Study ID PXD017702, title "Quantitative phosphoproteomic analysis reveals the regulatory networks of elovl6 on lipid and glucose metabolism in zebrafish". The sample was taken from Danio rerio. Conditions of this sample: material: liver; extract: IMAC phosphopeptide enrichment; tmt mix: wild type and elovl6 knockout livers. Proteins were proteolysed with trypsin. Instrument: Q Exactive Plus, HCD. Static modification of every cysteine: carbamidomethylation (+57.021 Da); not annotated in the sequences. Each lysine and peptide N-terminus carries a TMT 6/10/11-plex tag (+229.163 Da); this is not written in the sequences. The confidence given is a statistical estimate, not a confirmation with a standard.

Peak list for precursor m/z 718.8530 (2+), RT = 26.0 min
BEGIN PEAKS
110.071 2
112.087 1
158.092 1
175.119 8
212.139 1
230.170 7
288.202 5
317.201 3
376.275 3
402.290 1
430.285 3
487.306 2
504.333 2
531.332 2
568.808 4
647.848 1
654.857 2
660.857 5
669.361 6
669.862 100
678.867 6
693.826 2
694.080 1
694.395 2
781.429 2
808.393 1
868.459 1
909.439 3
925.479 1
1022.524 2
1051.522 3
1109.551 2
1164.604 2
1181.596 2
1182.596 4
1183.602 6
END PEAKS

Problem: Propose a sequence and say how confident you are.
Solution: SITYSSGGS[Phospho]IR (very high, 99%)

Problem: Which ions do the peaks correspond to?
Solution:
* 175.119 = y1
* 288.202 = y2
* 317.201 = b1
* 430.285 = b2
* 531.332 = b3
* 694.395 = b4
* 781.429 = b5
* 868.459 = b6
* 925.479 = b7
* 158.092 = y1-NH3
* 808.393 = y8-H3PO4
* 909.439 = y9-H3PO4
* 1022.524 = y10-H3PO4
* 1051.522 = b9-H3PO4
* 1164.604 = b10-H3PO4
* 402.290 = a2
* 669.862 = precursor-H3PO4^2
* 112.087 = Imm-R-NH3
* 230.170 = whole tag